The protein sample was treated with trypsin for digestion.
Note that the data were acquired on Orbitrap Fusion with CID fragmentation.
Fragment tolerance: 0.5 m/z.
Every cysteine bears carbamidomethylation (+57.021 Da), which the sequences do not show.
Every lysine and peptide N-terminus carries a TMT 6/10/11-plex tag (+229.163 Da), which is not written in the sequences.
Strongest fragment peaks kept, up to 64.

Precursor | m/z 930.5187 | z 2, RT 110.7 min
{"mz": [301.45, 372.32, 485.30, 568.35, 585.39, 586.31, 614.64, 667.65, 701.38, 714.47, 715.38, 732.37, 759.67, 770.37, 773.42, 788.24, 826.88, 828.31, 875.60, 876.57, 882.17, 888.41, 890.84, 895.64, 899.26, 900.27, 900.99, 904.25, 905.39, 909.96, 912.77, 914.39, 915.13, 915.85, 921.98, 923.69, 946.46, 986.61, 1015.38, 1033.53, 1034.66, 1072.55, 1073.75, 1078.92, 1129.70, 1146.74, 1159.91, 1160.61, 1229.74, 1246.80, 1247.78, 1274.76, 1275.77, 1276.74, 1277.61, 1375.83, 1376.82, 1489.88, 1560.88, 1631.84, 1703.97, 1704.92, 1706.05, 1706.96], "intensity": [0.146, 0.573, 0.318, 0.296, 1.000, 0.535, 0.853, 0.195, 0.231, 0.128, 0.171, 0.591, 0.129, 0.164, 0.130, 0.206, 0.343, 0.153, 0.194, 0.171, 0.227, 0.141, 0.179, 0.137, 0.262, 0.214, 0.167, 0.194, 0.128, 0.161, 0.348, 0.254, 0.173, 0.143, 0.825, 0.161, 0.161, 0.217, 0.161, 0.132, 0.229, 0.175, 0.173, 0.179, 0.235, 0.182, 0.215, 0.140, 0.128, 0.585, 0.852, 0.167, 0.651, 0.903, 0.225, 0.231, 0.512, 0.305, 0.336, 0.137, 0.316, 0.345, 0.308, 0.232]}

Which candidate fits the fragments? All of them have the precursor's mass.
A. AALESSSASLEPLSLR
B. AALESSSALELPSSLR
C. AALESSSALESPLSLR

Select A (AALESSSASLEPLSLR).

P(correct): 0.99
Interpreted peaks: 585.39 y5, 614.64 b4, 921.98 p-H2O++, 1275.77 b11, 1246.80 y12, 372.32 b2, 485.30 b3, 568.35 y5-NH3, 914.39 y8, 701.38 b5, 1375.83 y13, 1159.91 y11, 788.24 b6, 875.60 b7, 1146.74 b10, 1072.55 y10, 770.37 b6-H2O, 946.46 b8, 301.45 b1, 1033.53 b9, 1229.74 y12-NH3, 714.47 y6